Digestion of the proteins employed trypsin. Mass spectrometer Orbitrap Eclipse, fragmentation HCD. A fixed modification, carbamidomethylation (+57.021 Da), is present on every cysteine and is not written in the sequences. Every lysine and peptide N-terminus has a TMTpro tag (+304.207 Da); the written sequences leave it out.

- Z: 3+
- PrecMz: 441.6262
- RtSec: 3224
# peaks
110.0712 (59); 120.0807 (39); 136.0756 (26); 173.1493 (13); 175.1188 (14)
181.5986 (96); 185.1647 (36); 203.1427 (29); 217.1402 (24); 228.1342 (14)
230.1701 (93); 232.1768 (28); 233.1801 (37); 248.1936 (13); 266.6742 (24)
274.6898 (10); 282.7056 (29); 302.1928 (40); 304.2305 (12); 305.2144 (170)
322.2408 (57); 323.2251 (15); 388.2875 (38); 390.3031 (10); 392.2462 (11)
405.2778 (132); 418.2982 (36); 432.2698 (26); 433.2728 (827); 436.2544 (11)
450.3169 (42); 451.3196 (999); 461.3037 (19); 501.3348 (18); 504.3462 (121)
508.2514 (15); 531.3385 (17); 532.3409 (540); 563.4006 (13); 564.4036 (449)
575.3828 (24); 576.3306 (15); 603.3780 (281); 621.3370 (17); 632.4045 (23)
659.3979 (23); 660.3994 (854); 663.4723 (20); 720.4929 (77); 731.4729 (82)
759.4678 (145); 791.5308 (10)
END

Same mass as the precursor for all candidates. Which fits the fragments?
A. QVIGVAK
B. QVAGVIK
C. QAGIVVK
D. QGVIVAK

The answer is QVAGVIK, option B.

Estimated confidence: secure
Identified fragments: y1 at 451.3196 | y2 at 564.4036 | y2++ at 282.7056 | y3 at 663.4723 | y4 at 720.4929 | y5 at 791.5308 | b1 at 433.2728 | b2 at 532.3409 | b3 at 603.3780 | b4 at 660.3994 | b5 at 759.4678 | a1 at 405.2778 | a2 at 504.3462 | a3 at 575.3828 | a4 at 632.4045 | a5 at 731.4729 | int(VAG) at 228.1342 | tag ion at 305.2144